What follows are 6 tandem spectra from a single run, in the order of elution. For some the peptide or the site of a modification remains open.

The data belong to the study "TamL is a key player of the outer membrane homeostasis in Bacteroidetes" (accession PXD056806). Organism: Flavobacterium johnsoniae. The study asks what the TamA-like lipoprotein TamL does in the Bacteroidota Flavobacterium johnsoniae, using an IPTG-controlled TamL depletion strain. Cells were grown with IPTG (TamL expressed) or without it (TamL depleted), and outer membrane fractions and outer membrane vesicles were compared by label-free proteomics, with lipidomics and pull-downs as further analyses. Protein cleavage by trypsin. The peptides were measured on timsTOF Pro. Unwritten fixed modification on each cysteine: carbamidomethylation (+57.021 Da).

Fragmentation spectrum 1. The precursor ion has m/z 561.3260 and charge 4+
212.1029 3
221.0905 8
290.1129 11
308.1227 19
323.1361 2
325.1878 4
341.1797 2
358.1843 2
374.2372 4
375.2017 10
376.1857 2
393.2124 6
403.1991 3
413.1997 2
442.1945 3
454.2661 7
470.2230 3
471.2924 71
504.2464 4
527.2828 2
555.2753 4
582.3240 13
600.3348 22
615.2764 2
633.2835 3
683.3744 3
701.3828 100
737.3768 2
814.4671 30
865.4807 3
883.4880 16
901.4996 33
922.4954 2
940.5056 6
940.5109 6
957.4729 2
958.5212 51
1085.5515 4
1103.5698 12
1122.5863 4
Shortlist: no confident match
Seems to contain ions of: YGSLTEPNIK [z=2] - b2 221.09, b3 308.12, y3 374.24, y4 471.29, y5 600.33, y6 701.38, y7 814.47, y8 901.50, y9 958.52

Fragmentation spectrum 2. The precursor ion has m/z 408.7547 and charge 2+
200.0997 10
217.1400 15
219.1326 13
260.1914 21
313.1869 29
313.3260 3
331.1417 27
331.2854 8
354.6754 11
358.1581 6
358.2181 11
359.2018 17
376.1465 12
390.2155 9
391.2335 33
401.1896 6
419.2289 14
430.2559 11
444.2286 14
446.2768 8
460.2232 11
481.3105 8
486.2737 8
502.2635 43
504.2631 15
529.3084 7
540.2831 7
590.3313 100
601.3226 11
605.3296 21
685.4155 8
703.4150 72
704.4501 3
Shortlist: none found

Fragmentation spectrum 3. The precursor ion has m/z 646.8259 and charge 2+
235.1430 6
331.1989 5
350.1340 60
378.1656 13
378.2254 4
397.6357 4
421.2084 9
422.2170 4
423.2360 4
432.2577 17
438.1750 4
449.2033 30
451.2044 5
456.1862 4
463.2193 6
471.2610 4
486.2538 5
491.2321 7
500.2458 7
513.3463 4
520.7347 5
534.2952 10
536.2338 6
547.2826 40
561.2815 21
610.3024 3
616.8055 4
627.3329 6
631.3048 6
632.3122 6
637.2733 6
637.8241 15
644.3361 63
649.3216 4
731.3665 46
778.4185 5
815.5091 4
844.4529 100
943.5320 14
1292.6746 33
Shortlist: unknown

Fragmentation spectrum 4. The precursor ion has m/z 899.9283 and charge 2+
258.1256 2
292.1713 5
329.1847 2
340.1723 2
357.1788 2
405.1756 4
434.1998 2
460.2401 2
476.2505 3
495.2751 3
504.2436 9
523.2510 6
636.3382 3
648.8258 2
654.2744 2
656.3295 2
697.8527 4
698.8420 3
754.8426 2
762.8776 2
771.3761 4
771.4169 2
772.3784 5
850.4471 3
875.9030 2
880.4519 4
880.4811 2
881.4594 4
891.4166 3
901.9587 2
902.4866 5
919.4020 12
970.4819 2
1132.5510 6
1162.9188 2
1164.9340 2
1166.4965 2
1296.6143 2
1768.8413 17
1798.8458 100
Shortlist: unknown

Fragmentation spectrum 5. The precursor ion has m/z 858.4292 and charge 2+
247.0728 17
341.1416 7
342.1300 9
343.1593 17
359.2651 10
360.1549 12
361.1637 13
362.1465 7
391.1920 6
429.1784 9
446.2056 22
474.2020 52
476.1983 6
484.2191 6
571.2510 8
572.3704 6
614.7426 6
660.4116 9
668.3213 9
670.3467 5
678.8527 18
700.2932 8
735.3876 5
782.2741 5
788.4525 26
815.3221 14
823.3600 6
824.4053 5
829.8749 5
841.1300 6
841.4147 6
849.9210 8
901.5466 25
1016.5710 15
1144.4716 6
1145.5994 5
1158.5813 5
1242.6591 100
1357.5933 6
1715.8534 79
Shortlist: no confident match

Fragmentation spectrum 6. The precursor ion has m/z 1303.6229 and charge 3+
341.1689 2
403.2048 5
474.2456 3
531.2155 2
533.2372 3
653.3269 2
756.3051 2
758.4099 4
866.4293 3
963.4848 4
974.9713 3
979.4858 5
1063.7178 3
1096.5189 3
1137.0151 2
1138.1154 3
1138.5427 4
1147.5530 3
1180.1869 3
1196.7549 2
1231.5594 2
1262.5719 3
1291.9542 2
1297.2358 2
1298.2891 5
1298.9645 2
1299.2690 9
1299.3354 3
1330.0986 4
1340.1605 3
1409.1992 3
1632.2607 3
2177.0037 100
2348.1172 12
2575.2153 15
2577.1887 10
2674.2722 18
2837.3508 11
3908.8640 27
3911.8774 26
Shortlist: unassigned
Seems to contain ions of: GNSSVSNSQPLYVIDGIPMLNSGSGQPNDTFGSLAGGNR [z=3] - y4 403.20, y5 474.25, y22 2177.00, y26 2575.22, y27 2674.27, y28 2837.35